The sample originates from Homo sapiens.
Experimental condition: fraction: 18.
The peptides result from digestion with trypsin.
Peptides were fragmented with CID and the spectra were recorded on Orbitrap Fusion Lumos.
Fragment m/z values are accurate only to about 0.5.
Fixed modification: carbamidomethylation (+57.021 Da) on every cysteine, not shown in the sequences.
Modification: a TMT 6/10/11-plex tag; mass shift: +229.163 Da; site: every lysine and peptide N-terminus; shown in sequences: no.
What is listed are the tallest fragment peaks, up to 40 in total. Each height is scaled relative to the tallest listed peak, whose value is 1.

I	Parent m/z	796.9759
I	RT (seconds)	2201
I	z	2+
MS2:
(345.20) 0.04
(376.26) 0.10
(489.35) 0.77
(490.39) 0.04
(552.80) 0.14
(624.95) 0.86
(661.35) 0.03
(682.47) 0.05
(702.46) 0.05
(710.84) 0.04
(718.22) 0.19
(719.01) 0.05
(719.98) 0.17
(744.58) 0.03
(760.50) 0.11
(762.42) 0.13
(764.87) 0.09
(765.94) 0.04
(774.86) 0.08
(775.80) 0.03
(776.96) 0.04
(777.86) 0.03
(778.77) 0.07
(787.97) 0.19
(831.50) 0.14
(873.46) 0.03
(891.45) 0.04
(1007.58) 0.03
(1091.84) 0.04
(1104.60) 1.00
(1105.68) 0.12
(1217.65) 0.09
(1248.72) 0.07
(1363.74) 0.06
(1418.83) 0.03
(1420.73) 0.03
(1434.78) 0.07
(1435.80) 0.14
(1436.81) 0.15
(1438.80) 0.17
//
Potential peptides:
* DKETGDIK, 99%
Formula: C61[13C]12H124N13[15N]3O22
Calculated monoisotopic mass: 1591.9390 Da
Backbone bonds with an ion: 6 of 7
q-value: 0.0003
Source protein: Squalene monooxygenase (SQLE, Q14534)
Location: 267-274
Organism: Homo sapiens
Identified fragments: {"y1": 376.26, "y2": 489.35, "y4": 661.35, "y5": 762.42, "y6": 891.45, "y7": 1248.72, "y7^2+": 624.95, "b1": 345.20, "b2": 702.46, "b3": 831.50, "b6": 1104.60, "b6^2+": 552.80, "b7": 1217.65, "y5-18": 744.58, "y6-18": 873.46, "precursor-18^2+": 787.97, "y2 iso1": 490.39, "b6 iso1": 1105.68}